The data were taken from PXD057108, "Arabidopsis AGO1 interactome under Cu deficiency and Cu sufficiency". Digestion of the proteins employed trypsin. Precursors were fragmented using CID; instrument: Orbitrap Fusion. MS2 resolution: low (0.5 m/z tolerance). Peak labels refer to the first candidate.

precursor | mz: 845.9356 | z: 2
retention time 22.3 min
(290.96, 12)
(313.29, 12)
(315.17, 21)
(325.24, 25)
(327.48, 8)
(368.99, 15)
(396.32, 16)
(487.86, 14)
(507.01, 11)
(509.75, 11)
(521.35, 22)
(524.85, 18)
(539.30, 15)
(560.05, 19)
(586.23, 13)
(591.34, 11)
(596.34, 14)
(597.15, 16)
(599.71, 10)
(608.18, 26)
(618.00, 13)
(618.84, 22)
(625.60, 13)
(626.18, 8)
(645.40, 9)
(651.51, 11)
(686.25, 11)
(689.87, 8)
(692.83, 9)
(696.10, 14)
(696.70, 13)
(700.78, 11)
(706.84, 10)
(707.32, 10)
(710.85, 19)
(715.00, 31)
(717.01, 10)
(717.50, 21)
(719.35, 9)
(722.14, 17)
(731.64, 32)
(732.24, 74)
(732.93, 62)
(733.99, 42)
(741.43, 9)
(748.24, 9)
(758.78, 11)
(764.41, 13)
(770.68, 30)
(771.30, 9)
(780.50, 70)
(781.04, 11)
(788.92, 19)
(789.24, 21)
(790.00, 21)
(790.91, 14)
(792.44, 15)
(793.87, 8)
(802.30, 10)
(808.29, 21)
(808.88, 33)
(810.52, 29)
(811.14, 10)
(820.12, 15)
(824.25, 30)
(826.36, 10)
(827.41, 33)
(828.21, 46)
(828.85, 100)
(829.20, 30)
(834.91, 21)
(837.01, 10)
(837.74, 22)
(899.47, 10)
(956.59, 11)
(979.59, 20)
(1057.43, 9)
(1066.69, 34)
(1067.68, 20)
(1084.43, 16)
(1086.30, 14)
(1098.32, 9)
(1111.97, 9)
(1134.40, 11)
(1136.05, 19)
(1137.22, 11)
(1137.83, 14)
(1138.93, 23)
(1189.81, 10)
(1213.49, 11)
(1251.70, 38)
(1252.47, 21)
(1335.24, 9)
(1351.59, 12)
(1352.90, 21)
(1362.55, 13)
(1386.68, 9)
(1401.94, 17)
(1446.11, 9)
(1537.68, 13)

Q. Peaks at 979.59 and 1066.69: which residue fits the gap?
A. The match is serine (S): gap 87.10, residue mass 87.03.

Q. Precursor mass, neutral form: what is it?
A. A neutral mass of 1689.857 Da follows from (m/z − 1.00728) × 2.

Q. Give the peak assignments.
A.
m/z 521.35: y5
m/z 979.59: y9
m/z 1066.69: y10 +S
m/z 1251.70: y12 +NA
m/z 732.24: y14 2+ +IV
m/z 810.52: y16 2+ +GV
m/z 625.60: b7
m/z 591.34: y6-NH3
m/z 313.29: a4
m/z 837.01: parent-H2O 2+
m/z 1067.68: y10 M+1

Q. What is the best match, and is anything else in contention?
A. AGVIVNASENKSSSAEK, probability 0.98

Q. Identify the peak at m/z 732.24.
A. For m/z 732.24, the assignment is y14 2+: the last 14 residues (IVNASENKSSSAEK), charge 2+.

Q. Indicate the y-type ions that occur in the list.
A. y5, y9, y10, y12, y14 and y16.